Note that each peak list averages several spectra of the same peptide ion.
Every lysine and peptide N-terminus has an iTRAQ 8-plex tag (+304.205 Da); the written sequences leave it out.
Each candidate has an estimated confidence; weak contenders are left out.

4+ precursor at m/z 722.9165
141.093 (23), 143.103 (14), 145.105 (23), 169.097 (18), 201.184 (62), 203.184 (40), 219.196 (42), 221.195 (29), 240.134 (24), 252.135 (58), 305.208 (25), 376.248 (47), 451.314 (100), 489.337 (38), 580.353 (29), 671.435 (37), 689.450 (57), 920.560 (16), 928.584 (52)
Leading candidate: ALLSPAALIAQ[Deamidated]N[Deamidated]AGVEGEVVVEK
Confidence: probable
Molecular formula: C115[13C]14H218N30[15N]2O41
Monoisotopic mass: 2887.6368 Da
Explained intensity: 58%
Backbone bonds with an ion: 6 of 22
Protein: Chaperonin 60 subunit alpha 1, chloroplastic (CPN60A1, P21238)
Taxon: Arabidopsis thaliana
Fragment matches:
- 451.314: y1
- 689.450: b4
- 928.584: b7
- 376.248: b1
- 489.337: b2
- 671.435: b4-H2O
- 580.353: y2
- 305.208: cleaved tag
- 240.134: internal PAA
- 169.097: internal PA

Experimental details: This one is from Arabidopsis thaliana. Fragmented by HCD.